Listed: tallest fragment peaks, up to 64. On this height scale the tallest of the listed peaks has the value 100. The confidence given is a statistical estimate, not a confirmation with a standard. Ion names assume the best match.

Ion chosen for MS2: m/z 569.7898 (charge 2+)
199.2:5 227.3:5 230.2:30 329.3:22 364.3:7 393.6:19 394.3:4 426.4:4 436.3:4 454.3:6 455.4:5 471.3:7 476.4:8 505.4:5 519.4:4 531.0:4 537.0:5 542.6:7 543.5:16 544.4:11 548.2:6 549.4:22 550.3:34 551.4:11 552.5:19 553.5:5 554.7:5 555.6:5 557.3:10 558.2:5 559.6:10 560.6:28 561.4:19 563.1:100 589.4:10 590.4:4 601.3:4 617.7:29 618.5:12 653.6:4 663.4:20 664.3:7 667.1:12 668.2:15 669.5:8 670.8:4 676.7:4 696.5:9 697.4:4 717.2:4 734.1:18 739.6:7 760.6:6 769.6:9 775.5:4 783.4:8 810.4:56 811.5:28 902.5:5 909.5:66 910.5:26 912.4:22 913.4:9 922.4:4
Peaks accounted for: 909.5 -> y7 | 810.4 -> y6 | 550.3 -> y4 | 230.2 -> b2 | 811.5 -> y6 13C | 910.5 -> y7 13C | 329.3 -> b3 | 663.4 -> y5 | 551.4 -> y4 13C | 589.4 -> b5 | 476.4 -> b4 | 364.3 -> y3 | 664.3 -> y5 13C | 775.5 -> b6 | 519.4 -> y8^2+ | 590.4 -> b5 13C
Putative peptide: TQVFIWC(cam)GK 99%
Molecular formula: C53H79N13O13S
Bonds covered: 6 of 8
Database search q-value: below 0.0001
Protein: Villin-1 (CGI_10025594, K1RGK4)
Neutral mass: 1137.565 Da
Residues whose order the peaks leave open: C7-K9

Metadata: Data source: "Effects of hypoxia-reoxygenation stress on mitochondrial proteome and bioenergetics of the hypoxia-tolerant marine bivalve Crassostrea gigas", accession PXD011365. Species sampled: Magallana gigas. Gill mitochondria isolated; total proteins separated by 1D PAGE and in-gel trypsin digested (LTQ Orbitrap Classic), or phosphoproteins enriched with Pro-Q Diamond, short 1D PAGE cleanup, in-gel digestion, StageTips; C18 nanoLC, data-dependent CID MS/MS on LTQ Orbitrap Velos. Recorded for this sample: material: gill mitochondria; extract: phosphoprotein-enriched mitochondrial proteins. The peptides come from proteins digested with trypsin. Fragment m/z values are accurate only to about 0.5.